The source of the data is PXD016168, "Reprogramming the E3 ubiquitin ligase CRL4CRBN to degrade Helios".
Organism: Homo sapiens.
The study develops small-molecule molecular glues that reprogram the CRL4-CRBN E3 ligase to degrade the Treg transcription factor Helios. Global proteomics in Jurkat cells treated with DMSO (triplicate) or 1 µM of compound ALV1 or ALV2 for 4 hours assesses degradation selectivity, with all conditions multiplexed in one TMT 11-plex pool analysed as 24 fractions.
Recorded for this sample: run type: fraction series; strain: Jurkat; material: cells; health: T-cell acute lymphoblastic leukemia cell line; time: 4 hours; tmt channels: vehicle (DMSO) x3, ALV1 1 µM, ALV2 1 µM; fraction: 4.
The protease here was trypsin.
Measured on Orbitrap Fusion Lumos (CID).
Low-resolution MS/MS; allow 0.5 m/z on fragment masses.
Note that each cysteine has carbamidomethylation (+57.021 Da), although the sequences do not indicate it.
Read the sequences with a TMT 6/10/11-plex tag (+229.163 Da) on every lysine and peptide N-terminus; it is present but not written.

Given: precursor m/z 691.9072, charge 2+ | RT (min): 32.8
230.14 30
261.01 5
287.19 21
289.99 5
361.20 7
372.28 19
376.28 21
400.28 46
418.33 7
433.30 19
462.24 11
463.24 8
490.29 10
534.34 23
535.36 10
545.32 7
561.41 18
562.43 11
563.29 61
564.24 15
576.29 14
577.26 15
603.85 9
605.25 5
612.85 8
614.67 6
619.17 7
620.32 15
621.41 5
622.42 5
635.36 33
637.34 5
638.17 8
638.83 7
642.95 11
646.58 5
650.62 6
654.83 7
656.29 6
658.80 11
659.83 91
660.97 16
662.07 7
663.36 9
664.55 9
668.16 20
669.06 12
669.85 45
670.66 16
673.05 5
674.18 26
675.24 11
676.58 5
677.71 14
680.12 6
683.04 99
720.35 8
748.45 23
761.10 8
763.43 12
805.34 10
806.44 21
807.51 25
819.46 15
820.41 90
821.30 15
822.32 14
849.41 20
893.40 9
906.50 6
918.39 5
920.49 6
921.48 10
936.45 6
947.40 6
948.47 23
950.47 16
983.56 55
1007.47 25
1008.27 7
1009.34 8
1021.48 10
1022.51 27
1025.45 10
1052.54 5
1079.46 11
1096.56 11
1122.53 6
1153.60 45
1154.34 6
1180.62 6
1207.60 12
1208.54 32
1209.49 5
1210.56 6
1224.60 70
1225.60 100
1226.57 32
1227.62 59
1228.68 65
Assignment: no peptide assigned
Observed mass: 1381.800 Da